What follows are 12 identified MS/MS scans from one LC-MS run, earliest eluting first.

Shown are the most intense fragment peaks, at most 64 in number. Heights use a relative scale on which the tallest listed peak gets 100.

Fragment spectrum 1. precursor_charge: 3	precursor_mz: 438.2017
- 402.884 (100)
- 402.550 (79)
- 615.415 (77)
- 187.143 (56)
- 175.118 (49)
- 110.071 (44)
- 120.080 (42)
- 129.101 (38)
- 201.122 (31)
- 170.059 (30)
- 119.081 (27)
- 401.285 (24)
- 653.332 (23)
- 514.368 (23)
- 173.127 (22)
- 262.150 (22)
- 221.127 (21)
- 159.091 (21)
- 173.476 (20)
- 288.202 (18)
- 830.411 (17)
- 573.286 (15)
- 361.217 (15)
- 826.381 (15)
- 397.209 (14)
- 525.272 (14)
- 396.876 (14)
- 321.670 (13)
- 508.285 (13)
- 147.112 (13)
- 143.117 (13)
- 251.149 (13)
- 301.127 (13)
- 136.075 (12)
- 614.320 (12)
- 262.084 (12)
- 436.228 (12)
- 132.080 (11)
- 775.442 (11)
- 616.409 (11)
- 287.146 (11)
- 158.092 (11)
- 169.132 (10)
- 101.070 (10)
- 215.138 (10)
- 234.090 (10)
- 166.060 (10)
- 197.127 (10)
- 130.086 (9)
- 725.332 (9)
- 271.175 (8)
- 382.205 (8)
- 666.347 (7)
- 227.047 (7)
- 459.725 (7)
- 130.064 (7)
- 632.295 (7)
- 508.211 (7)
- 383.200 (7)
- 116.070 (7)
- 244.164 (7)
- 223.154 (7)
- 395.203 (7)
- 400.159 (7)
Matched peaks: H immonium 110.071; F immonium 120.080; Y immonium 136.075; y1-NH3 158.092; W immonium 159.091; y1 175.118; y2 262.150; y3 361.217; y4 508.285; y6 725.332; y7 826.381
Best hit: WYHTGC[Carbamidomethyl]FVSR
Certainty: confident, 99%
PTMs: carbamidomethylation on C6; Mass error: +1.1 ppm; Precursor neutral mass: 1311.583 Da

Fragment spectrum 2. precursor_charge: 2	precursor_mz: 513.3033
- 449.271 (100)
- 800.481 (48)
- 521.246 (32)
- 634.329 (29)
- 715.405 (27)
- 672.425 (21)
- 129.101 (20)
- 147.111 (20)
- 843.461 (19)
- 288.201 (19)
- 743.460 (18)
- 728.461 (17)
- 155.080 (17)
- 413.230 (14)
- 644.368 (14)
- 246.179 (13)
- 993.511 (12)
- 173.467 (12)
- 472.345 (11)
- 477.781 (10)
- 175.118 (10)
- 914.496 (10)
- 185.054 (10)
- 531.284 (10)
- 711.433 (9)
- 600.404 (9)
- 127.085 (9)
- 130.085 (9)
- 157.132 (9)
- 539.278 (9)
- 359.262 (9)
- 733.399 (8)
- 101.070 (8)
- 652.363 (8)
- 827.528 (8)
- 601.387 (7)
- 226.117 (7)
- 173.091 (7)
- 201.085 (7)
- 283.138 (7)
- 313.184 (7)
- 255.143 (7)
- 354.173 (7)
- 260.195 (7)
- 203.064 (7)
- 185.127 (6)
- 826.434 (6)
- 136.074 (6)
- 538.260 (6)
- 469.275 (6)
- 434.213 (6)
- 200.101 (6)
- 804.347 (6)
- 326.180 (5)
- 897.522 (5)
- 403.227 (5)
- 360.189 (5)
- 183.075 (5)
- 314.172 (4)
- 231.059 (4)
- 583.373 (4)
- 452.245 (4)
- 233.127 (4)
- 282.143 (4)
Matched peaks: a2 101.070; y1-H2O 129.101; y1-NH3 130.085; y1 147.111; int. GAA 200.101; b3 226.117; y2 246.179; a4 255.143; b4 283.138; a5 326.180; b5 354.173; y3 359.262; y9++ 449.271; y4 472.345; y10++ 477.781; int. PGAAEL 539.278; y5-H2O 583.373; y5 601.387; y6 672.425; y7 743.460; y8 800.481
Best hit: AGPGAAELIVK
Certainty: confident, 99%
PTMs: none; Mass error: +0.3 ppm; Precursor neutral mass: 1024.592 Da
Likely co-fragmented peptide: LAQALQDLR (2+, m/z 514.30): y1 175.118; b2 185.127; y2 288.201; b3 313.184; y3 403.227; y4 531.284; y5 644.368; y6 715.405; y7 843.461; y8 914.496

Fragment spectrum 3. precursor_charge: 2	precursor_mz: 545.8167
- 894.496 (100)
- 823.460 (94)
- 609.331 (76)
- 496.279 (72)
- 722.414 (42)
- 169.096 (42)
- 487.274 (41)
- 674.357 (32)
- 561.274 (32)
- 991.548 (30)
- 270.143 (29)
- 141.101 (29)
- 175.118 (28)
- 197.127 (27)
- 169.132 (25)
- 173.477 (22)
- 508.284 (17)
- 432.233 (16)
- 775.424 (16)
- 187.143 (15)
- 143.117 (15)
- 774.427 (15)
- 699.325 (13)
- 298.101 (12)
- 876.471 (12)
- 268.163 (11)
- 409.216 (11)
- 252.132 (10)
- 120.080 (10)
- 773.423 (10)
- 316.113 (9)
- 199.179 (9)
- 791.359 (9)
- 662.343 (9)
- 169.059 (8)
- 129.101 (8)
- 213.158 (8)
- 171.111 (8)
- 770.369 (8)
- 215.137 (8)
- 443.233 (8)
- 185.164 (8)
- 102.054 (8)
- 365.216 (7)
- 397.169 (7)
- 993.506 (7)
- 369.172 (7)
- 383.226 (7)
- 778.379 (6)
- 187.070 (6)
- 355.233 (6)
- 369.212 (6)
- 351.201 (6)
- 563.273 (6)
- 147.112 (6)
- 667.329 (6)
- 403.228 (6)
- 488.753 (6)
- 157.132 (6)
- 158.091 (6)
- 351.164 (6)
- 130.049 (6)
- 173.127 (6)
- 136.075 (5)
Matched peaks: F immonium 120.080; int. PA-CO 141.101; y1-NH3 158.091; int. PA 169.096; a2 169.132; y1 175.118; int. TI-CO 187.143; b2 197.127; int. TI 215.137; int. PAT-H2O 252.132; b3 268.163; int. PAT 270.143; b4-H2O 351.201; b4 369.212; int. PATI 383.226; y7-H2O++ 403.228; y3 409.216; y9-H2O++ 487.274; y9++ 496.279; y4 508.284; y5 609.331; y6 722.414; y7 823.460; y8 894.496; y9 991.548
Best hit: VPATITVSFR
Certainty: confident, 99%
PTMs: none; Mass error: +0.6 ppm; Precursor neutral mass: 1089.619 Da

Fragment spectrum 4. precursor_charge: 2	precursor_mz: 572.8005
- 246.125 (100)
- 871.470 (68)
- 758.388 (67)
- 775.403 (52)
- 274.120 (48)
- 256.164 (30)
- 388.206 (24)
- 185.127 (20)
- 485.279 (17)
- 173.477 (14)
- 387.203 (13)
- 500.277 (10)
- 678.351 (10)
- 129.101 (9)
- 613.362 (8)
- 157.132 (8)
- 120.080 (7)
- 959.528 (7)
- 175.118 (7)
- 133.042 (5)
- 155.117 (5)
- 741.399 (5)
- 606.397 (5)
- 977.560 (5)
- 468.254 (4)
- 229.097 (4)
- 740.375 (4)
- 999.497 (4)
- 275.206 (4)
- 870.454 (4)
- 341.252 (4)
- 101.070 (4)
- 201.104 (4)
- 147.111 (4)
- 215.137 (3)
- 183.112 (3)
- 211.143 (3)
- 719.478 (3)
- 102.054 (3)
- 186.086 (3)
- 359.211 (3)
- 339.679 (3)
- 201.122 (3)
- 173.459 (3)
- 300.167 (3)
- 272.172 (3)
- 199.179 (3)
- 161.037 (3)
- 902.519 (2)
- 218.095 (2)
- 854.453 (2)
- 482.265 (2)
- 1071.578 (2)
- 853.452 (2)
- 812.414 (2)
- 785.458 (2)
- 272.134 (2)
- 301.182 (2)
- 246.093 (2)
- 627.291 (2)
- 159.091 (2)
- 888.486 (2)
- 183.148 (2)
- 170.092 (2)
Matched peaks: a1 133.042; W immonium 159.091; y1 175.118; a2 246.125; y2-NH3 272.134; int. IW-CO 272.172; b2 274.120; int. IW 300.167; a3 359.211; b3 387.203; y4-NH3 468.254; y4 485.279; y6-H2O 740.375; y6 758.388; y7-NH3 854.453; y7 871.470
Best hit: C[Carbamidomethyl]IIWSPVNR
Certainty: fairly confident, 95%
PTMs: carbamidomethylation on C1; Mass error: +0.5 ppm; Precursor neutral mass: 1143.586 Da
Likely co-fragmented peptide: RIETLQEEIAFLKK (3+, m/z 573.33): y1 147.111; y2 275.206; b4 500.277; y5 606.397; b5 613.362; y6 719.478; y8 977.560; b8 999.497

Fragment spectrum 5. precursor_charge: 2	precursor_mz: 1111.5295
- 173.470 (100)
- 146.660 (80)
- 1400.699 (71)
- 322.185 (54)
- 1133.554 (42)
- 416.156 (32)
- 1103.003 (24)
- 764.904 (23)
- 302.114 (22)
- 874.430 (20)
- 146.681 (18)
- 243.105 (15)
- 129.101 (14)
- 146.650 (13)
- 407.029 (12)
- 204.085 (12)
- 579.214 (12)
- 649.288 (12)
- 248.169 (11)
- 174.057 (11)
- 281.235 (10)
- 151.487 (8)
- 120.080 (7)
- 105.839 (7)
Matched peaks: F immonium 120.080; b1 174.057; int. QN 243.105; b2 302.114; y2 322.185; b3 416.156; b4 579.214; y15++ 764.904; y8 874.430; precursor-NH3++ 1103.003; y11 1133.554; y14 1400.699
Best hit: [Acetyl]-MQNYDKPAVGTTPATAPDFR
Certainty: fairly confident, 90%
PTMs: acetylation on the N-terminus; Mass error: -1.3 ppm; Precursor neutral mass: 2221.044 Da

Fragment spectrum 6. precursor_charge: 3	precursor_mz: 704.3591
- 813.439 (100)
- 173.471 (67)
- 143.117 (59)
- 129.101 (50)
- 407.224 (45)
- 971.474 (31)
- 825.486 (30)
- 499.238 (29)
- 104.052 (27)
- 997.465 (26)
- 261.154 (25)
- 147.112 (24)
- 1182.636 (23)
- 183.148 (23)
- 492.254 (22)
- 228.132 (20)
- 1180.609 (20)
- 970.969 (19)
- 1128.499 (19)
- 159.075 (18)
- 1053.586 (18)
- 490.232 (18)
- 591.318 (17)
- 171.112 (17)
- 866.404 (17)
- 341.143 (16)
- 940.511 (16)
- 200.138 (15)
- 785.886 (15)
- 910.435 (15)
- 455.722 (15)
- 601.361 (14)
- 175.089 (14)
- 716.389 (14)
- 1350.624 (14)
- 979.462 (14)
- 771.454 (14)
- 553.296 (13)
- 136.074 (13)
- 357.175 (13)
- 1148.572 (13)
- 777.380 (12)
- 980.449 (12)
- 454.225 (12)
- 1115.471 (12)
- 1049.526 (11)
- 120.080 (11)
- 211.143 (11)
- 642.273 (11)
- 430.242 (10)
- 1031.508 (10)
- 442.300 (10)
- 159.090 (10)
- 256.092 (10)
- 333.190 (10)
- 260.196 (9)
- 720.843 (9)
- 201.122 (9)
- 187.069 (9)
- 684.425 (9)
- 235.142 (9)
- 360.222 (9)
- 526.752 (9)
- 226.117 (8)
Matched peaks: M immonium 104.052; F immonium 120.080; y1-H2O 129.101; a2 143.117; y1 147.112; b2 171.112; y2 261.154; int. PDQ 341.143; int. DQL 357.175; y3 360.222; y7++ 407.224; int. PDQL 454.225; int. PLSGH 492.254; int. PDQLV 553.296; int. PLSGHV 591.318; y5 601.361; y6 716.389; y7 813.439; y18++ 970.969; y18++ 13C 971.474; y9 1031.508; y12 1350.624
Best hit: AVPLSGHVGFDSMPDQLVNK
Certainty: fairly confident, 90%
PTMs: none; Mass error: +1.8 ppm; Precursor neutral mass: 2110.055 Da

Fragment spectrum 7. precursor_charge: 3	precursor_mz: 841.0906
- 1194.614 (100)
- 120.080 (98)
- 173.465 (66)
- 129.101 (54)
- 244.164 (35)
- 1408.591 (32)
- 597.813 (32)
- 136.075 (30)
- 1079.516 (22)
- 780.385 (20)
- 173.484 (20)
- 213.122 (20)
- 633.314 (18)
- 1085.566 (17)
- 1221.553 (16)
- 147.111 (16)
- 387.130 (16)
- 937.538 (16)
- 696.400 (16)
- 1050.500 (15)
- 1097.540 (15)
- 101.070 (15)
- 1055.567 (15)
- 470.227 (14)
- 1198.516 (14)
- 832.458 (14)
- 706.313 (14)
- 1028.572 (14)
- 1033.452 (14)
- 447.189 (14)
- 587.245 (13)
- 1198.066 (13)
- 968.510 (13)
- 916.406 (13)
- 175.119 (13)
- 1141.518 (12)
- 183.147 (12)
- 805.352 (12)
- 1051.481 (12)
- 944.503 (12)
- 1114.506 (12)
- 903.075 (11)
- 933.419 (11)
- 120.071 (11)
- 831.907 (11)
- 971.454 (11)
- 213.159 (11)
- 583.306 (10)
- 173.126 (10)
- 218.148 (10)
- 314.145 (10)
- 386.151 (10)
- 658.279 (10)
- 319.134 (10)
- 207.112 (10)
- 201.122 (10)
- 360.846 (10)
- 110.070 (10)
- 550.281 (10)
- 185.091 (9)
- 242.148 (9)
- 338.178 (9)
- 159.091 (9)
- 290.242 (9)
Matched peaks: Q immonium 101.070; H immonium 110.070; F immonium 120.080; y1-H2O 129.101; y1 147.111; y2-NH3 201.122; y2 218.148; int. FGN 319.134; y3-NH3 338.178; y4 470.227; y5 583.306; y10++ 597.813; b5 633.314; y6 696.400; b6 780.385; y8 937.538; y18-NH3++ 1050.500; b9 1079.516; y10 1194.614
Best hit: KFEEVFGNQFTPC[Carbamidomethyl]QLLLDHAK
Certainty: fairly confident, 90%
PTMs: carbamidomethylation on C13; Mass error: +1.1 ppm; Precursor neutral mass: 2520.250 Da

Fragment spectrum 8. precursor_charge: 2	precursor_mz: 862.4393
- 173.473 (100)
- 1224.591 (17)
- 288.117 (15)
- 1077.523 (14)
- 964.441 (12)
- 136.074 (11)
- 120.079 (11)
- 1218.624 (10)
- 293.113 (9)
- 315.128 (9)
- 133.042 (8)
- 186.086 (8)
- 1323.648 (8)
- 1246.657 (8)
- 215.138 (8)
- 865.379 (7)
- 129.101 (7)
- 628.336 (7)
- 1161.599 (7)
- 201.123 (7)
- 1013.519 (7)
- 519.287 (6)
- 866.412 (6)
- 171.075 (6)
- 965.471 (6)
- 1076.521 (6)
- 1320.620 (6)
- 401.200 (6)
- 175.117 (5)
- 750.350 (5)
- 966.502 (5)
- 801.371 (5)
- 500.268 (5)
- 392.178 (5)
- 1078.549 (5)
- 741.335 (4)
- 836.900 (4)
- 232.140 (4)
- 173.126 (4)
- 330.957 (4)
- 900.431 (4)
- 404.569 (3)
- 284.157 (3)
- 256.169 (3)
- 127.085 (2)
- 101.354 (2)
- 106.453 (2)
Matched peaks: F immonium 120.079; y1 175.117; y2 232.140; b3 288.117; b4 401.200; b5 500.268; y7 750.350; y8 865.379; y9 964.441; b10-H2O 1013.519; y10 1077.523; y11 1224.591; y12 1323.648
Best hit: TADIVFLVDGSM[Oxidation]NLGR
Certainty: confident, 99%
PTMs: oxidation on M12; Mass error: +1.7 ppm; Precursor neutral mass: 1722.864 Da

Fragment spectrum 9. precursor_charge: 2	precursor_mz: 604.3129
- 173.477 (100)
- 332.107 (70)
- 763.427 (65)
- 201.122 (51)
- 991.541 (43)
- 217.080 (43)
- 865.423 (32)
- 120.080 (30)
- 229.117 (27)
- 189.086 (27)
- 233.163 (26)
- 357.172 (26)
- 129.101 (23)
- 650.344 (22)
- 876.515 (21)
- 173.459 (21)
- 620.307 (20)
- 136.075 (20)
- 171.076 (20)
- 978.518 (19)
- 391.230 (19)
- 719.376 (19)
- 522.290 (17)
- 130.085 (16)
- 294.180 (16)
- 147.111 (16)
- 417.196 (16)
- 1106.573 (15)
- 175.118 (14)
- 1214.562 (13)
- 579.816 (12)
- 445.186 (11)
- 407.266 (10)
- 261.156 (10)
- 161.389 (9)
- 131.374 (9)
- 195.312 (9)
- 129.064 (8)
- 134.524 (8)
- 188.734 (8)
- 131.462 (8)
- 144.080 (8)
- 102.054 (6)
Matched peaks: F immonium 120.080; y1-H2O 129.101; y1-NH3 130.085; y1 147.111; a2 189.086; int. DI-CO 201.122; b2 217.080; int. DI 229.117; int. IF-CO 233.163; int. IF 261.156; y2 294.180; b3 332.107; int. LQD 357.172; y3 407.266; a4 417.196; b4 445.186; y4 522.290; y5 650.344; y6 763.427; y7 876.515; y8 991.541; y9 1106.573
Best hit: TDDILQDIFK
Certainty: confident, 99%
PTMs: none; Mass error: -1.6 ppm; Precursor neutral mass: 1206.611 Da

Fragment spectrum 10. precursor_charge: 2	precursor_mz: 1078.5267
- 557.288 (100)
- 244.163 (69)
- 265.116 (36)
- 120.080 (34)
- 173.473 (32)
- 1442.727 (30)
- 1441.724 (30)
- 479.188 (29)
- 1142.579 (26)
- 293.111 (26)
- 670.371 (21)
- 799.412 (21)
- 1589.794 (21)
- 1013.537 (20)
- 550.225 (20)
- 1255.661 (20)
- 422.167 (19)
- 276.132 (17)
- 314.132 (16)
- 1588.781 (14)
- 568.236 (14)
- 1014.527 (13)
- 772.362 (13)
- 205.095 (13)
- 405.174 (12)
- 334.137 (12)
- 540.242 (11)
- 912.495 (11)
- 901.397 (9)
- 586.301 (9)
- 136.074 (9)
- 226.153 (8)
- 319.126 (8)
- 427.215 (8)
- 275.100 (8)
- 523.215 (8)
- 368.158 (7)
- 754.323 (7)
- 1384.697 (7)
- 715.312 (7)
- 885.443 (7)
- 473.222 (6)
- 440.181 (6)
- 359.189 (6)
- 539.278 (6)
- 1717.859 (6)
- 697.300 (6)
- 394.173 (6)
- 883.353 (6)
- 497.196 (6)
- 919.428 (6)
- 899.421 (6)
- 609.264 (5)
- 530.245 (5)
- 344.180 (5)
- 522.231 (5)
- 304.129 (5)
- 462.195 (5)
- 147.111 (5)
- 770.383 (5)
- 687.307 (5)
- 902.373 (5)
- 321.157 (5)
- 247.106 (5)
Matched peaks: F immonium 120.080; Y immonium 136.074; y1 147.111; int. FG 205.095; y2-H2O 226.153; y2 244.163; a2 265.116; b2-H2O 275.100; int. FGA 276.132; b2 293.111; int. PTD 314.132; int. FGE 334.137; int. IET 344.180; y3 359.189; int. YFG 368.158; int. AFGE 405.174; b3-H2O 422.167; int. LPTD 427.215; b3 440.181; int. EIET 473.222; b4-H2O 479.188; b4 497.196; y5-H2O 539.278; a5 540.242; b5-H2O 550.225; y5 557.288; b5 568.236; y6 670.371; a6 687.307; b6-H2O 697.300; b6 715.312; b7-H2O 754.323; y7 799.412; b8-H2O 883.353; y8 912.495; y9 1013.537; y10 1142.579; y11 1255.661; y12 1384.697; y13 1441.724; y13 13C 1442.727; y14 1588.781; y14 13C 1589.794
Best hit: EYFGAFGEIETIELPTDPK
Certainty: confident, 99%
PTMs: none; Mass error: +1.3 ppm; Precursor neutral mass: 2155.039 Da

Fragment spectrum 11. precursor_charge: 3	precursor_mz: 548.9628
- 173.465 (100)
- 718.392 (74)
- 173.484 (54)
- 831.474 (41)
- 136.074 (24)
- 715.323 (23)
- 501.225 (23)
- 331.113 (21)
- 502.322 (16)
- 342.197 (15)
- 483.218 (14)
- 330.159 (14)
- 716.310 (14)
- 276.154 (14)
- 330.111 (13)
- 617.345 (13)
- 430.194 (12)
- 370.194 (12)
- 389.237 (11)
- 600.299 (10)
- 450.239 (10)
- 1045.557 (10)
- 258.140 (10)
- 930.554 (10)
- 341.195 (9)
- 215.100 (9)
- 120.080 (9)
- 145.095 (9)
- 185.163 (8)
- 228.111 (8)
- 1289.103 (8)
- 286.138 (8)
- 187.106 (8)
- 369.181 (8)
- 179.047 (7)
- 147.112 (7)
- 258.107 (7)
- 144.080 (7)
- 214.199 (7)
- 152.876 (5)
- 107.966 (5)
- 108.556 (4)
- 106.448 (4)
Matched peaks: a2 145.095; y1 147.112; int. VD-CO 187.106; int. VD 215.100; int. EQ 258.107; y2-H2O 258.140; y2 276.154; int. AVD 286.138; int. DLL 342.197; y3 389.237; b4 430.194; b5-H2O 483.218; b5 501.225; y4 502.322; b6 600.299; y5 617.345; b7 715.323; y6 718.392; y7 831.474; y8 930.554; y9 1045.557
Best hit: TAEQAVDVITDLLEK
Certainty: confident, 99%
PTMs: none; Mass error: +2.9 ppm; Precursor neutral mass: 1643.867 Da

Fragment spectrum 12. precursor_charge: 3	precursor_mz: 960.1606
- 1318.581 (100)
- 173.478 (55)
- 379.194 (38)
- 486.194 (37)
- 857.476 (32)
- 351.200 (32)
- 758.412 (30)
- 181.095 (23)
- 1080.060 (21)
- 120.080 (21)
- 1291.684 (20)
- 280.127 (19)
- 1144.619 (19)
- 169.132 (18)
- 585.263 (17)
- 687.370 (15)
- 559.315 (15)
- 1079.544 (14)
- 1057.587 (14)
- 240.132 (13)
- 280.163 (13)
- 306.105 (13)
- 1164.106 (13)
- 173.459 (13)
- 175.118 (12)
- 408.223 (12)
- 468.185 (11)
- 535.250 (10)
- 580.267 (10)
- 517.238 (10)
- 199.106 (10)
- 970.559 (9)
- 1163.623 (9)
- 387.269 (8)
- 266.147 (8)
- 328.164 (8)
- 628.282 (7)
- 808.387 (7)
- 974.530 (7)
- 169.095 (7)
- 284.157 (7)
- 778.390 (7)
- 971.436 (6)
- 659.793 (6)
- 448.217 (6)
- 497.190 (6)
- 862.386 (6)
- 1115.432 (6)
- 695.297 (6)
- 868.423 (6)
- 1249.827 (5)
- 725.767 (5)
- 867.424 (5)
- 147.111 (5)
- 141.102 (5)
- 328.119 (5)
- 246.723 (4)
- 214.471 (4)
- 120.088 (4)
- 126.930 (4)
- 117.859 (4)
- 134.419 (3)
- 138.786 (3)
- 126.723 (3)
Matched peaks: F immonium 120.080; y1 175.118; int. APA 240.132; int. PAP 266.147; b3 280.127; y5++ 280.163; int. PVS 284.157; a4 351.200; b4 379.194; y3 387.269; int. PAPAA 408.223; b5-H2O 448.217; b6-H2O 535.250; y5 559.315; y6 687.370; y7 758.412; y8 857.476; y9 970.559; y10 1057.587; y22++ 1079.544; y11 1144.619; y12 1291.684
Best hit: [Gln->pyro-Glu]-QAPVSSPAPAAPGDSSALFSSIVAQGDLVR
Certainty: fairly confident, 90%
PTMs: cyclisation to pyroglutamate on the N-terminus; Mass error: +3.2 ppm; Precursor neutral mass: 2877.460 Da

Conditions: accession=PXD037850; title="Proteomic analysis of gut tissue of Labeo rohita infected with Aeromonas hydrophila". Organism: Labeo rohita. Conditions of this sample: material: intestine tissue; treatment: vehicle (PBS injection); time: 48 hours post infection. Protease used: trypsin. The instrument was Orbitrap Fusion, and the fragmentation method was HCD.